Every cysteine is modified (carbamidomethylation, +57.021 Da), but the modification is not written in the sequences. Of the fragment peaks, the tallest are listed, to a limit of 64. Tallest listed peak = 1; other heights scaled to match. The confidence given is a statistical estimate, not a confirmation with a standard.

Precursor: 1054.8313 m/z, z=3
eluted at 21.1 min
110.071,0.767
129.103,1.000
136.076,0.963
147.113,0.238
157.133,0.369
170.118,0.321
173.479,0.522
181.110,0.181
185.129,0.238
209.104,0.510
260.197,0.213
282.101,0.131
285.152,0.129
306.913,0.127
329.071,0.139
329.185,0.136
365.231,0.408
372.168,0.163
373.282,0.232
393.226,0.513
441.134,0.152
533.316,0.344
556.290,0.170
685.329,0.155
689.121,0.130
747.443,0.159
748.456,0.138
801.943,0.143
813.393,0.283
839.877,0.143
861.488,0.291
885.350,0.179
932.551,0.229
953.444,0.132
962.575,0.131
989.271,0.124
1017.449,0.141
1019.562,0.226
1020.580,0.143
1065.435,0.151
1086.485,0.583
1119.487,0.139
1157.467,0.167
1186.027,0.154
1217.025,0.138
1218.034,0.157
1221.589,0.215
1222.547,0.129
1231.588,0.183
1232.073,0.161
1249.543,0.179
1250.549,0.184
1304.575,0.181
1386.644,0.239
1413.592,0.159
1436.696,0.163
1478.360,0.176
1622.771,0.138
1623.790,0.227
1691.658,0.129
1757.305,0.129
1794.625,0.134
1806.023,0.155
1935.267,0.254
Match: AIAHYEQSADYYKGEESNSSANK(+86.04)CLLK (confidence 90%)
Molecular formula: C136H208N36O49S
Monoisotopic mass: 3161.4612 Da
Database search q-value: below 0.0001
Observed mass: 3161.472 Da
Order not shown by the fragments: A1-I2, A3-H4, S8-D10, Y12-K13, G14-E15, E16-S19, S20-A21
Identified fragments: 147.113 = y1, 260.197 = y2, 373.282 = y3, 533.316 = y4, 747.443 = y5, 861.488 = y6, 1019.562 = y8, 1436.696 = y12, 1622.771 = y14, 185.129 = b2, 393.226 = b4, 556.290 = b5, 685.329 = b6, 813.393 = b7, 1086.485 = b10, 1249.543 = b11, 129.103 = y1-H2O, 953.444 = b9-H2O, 157.133 = a2, 365.231 = a4, 181.110 = internal AH-CO, 209.104 = internal AH, 329.185 = internal NK(+86.04), 372.168 = internal AHY, 110.071 = H immonium, 136.076 = Y immonium, 1250.549 = b11+i

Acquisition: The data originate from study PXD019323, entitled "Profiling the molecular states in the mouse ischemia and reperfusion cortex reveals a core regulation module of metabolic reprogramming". Sample organism: Mus musculus. Digestion of the proteins employed trypsin. Which instrument and fragmentation? Q Exactive Plus and HCD.